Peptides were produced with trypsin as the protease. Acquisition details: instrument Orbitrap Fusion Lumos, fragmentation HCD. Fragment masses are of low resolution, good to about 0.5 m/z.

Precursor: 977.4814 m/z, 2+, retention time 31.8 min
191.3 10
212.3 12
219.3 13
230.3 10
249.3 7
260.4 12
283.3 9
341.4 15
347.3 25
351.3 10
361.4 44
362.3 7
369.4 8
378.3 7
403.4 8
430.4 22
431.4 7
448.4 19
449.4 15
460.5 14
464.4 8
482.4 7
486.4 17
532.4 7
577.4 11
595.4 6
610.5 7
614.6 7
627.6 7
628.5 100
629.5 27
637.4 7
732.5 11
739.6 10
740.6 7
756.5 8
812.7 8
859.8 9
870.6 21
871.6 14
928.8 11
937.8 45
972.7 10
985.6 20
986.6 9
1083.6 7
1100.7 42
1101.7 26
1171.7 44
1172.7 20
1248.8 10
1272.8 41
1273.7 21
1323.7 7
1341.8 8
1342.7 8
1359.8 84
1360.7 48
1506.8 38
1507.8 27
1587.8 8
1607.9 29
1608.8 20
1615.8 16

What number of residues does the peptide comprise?
It has 18 residues.

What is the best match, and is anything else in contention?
{"FAQTFSTADDNQPAVTIK": "99%"}

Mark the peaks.
m/z 260.4: y2
m/z 361.4: y3
m/z 460.5: y4
m/z 628.5: y6
m/z 756.5: y7
m/z 870.6: y8
m/z 985.6: y9
m/z 1100.7: y10
m/z 1171.7: y11
m/z 1272.8: y12
m/z 1359.8: y13
m/z 1506.8: y14
m/z 1607.9: y15
m/z 219.3: b2
m/z 347.3: b3
m/z 448.4: b4
m/z 595.4: b5
m/z 610.5: y6-H2O
m/z 739.6: y7-NH3
m/z 1083.6: y10-NH3
m/z 1341.8: y13-H2O
m/z 859.8: y16-H2O++
m/z 430.4: b4-H2O
m/z 191.3: a2
m/z 577.4: b5-H2O or y11-H2O++
m/z 362.3: y3 13C
m/z 629.5: y6 13C
m/z 871.6: y8 13C
m/z 986.6: y9 13C
m/z 1101.7: y10 13C
m/z 1172.7: y11 13C
m/z 1273.7: y12 13C
m/z 1360.7: y13 13C
m/z 1507.8: y14 13C
m/z 1608.8: y15 13C

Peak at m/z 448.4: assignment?
m/z 448.4 is identified as b4, representing the first 4 residues (FAQT), charge 1+.

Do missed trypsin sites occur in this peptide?
No missed cleavages.

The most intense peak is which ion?
Assignment for m/z 628.5: y6, i.e. the last 6 residues (PAVTIK), charge 1+.